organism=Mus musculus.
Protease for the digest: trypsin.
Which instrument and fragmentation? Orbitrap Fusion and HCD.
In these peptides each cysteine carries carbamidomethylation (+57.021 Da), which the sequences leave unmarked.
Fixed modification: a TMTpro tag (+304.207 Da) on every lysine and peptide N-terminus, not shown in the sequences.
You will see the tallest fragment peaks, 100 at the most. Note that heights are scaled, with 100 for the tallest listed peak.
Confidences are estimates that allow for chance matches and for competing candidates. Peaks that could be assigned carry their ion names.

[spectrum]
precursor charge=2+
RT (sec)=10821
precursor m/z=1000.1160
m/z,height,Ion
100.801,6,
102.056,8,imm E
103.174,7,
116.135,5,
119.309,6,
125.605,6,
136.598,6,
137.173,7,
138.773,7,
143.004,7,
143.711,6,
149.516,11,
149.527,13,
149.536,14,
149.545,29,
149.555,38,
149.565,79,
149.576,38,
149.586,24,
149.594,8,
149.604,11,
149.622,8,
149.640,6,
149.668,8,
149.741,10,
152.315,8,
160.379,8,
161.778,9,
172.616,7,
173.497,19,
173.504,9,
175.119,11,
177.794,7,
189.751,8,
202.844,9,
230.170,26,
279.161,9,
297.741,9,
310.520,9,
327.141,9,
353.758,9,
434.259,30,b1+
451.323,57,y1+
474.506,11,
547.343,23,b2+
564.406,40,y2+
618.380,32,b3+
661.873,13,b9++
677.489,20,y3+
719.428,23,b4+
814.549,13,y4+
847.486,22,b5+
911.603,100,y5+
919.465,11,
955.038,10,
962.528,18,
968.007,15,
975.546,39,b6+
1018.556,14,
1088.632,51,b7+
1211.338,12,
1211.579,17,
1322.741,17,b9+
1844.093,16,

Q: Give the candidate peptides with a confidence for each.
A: ELATQQLPHLLK - very high

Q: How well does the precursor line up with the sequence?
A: With a calculated m/z of 1000.1134, the error comes to +2.6 ppm.